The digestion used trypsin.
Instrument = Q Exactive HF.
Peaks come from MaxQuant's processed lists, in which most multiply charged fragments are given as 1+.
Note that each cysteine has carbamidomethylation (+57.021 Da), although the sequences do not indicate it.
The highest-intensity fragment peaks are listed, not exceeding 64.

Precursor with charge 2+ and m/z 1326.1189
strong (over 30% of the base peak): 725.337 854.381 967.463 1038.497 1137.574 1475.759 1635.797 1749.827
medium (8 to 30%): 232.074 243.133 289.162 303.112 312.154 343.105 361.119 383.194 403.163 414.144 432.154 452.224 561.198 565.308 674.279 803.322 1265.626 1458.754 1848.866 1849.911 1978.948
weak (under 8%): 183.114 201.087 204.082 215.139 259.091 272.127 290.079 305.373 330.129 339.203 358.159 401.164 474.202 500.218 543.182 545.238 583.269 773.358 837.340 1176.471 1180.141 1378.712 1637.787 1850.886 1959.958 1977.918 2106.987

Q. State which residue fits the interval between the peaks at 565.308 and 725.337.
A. The distance between the peaks is 160.029, which fits the residue mass of cysteine (C) with carbamidomethylation, 160.031.

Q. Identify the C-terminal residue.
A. Arginine [R].

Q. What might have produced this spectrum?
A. LECAAEEVNCPLQVALECLYNR
Assignment confidence: very strong

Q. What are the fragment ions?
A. 1475.759 = y12+, 1038.497 = y8+, 1749.827 = y14+, 725.337 = y5+, 1137.574 = y9+, 967.463 = y7+, 854.381 = y6+, 1635.797 = y13+, 1265.626 = y10+, 452.224 = y3+, 303.112 = CAA internal, 565.308 = y4+, 343.105 = ECA-H2O internal, 243.133 = b2+, 289.162 = y2+, 432.154 = ECAA internal, 403.163 = b3+, 232.074 = CA internal, 674.279 = b6+, 803.322 = b7+, 361.119 = ECA internal, 330.129 = AEE internal, 474.202 = b4+, 259.091 = EE internal, 545.238 = b5+, 290.079 = EC internal, 2106.987 = y17+, 1176.471 = b10+, 1378.712 = y11+, 215.139 = a2+, 401.164 = AAEE internal, 201.087 = AE internal, 339.203 = PLQ internal, 358.159 = EEV internal